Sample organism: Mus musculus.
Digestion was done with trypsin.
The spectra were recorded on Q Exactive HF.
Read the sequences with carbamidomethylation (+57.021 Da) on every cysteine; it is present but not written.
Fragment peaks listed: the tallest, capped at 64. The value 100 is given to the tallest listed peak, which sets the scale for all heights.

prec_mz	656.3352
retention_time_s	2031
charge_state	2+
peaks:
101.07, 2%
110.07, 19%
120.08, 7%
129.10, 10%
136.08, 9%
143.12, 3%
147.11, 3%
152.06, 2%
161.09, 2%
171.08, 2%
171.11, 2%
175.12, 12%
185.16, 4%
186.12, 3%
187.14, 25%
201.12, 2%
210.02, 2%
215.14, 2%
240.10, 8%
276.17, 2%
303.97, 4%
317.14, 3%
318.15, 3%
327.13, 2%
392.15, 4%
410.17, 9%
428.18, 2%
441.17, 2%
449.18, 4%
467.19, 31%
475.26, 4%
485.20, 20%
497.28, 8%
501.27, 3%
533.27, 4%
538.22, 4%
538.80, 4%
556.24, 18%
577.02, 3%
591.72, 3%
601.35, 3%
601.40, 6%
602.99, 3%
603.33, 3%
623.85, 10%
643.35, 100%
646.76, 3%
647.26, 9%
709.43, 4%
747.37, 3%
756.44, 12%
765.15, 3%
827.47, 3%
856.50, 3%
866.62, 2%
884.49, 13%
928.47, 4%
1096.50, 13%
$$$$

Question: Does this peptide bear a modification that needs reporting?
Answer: Reportable modification: yes; cyclisation to pyroglutamate on the N-terminus.

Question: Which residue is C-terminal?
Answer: The residue is arginine (R).

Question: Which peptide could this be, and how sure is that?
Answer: (pyro)-QQSTGAIPATQAR
Match confidence: 0.99
Other candidates: n/a

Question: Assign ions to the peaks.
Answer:
y1 +R: 175.12
y4 +TQA: 475.26
y6 +PA: 643.35
y7 +I: 756.44
y8 +A: 827.47
y9 +G: 884.49
b2 +(pyro)-QQ: 240.10
b3 +S: 327.13
b4 +T: 428.18
b5 +G: 485.20
b6 +A: 556.24
b4-H2O: 410.17
b5-H2O: 467.19
b6-H2O: 538.22
int QST: 317.14
immonium Q: 101.07